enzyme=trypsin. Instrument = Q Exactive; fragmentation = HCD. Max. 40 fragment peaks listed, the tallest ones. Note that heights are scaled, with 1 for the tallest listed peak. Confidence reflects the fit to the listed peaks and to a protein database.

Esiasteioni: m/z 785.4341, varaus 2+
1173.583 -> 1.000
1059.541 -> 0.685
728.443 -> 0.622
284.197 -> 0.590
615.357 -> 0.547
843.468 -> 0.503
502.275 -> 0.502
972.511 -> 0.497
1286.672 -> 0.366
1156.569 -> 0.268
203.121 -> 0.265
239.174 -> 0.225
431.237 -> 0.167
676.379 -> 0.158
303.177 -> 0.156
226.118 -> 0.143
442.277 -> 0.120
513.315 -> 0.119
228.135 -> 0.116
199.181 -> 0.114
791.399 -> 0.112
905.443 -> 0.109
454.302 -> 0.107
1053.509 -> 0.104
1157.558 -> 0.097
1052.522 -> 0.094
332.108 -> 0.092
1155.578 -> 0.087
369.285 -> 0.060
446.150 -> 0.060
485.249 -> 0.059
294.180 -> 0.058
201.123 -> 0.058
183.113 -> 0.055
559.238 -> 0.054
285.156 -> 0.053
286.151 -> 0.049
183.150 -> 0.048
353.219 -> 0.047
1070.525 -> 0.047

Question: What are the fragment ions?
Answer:
m/z 303.18: y2
m/z 431.24: y3
m/z 502.28: y4
m/z 615.36: y5
m/z 728.44: y6
m/z 843.47: y7
m/z 972.51: y8
m/z 1059.54: y9
m/z 1173.58: y10
m/z 1286.67: y11
m/z 284.20: b3
m/z 286.15: y2-NH3
m/z 485.25: y4-NH3
m/z 1155.58: y10-H2O
m/z 1156.57: y10-NH3
m/z 228.14: internal LN
m/z 332.11: internal SED
m/z 446.15: internal NSED

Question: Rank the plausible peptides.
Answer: LGLLNSEDILAQQR (0.99)

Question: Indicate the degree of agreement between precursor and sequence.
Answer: Error +0.9 ppm vs. calculated m/z 785.4334.